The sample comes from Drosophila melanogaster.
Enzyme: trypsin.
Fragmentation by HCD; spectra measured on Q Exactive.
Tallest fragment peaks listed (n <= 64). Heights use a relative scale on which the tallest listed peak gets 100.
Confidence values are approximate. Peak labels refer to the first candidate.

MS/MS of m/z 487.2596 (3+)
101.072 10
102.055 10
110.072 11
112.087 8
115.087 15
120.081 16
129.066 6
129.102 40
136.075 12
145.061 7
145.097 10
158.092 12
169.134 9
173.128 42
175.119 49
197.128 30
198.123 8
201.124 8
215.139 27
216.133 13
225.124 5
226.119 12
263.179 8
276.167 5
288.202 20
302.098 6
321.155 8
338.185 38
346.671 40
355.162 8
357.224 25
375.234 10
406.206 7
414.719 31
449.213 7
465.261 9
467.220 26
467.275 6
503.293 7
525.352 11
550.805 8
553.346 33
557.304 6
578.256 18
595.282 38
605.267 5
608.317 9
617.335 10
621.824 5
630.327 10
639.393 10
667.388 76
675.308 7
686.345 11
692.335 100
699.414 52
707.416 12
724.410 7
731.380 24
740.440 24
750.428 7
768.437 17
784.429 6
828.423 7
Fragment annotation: 175.12 = y1 +R, 338.19 = y2 +Y, 467.22 = y3 +E, 595.28 = y4 +Q, 692.34 = y5 +P, 346.67 = y5 2+, 630.33 = y10 2+, 201.12 = b2 +TV, 357.22 = b3 +R, 553.35 = b5 +PV, 667.39 = b6 +N, 768.44 = b7 +T, 158.09 = y1-NH3, 321.16 = y2-NH3, 449.21 = y3-H2O, 578.26 = y4-NH3, 675.31 = y5-NH3, 750.43 = b7-H2O, 173.13 = a2, 525.35 = a5, 639.39 = a6, 740.44 = a7, 169.13 = internal-PV-CO, 197.13 = internal-PV, 198.12 = internal-PQ-CO, 226.12 = internal-PQ, 355.16 = internal-PQE, 467.28 = internal-RPVN, 101.07 = immonium Q, 102.06 = immonium E, 112.09 = immonium R-NH3, 136.08 = immonium Y
ID: TVRPVNTPQEYR, secure, 99%
PTMs: none
Calculated mass: 1458.7579 Da
Share of listed intensity explained: 63%
Bonds covered: 9 of 11
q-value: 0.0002
Protein: U3 small nucleolar ribonucleoprotein protein MPP10 (Dmel\CG13097, Q9VLK1)
Protein positions: 424-435
Observed mass: 1458.757 Da
Order not shown by the fragments: T1-V2, P4-V5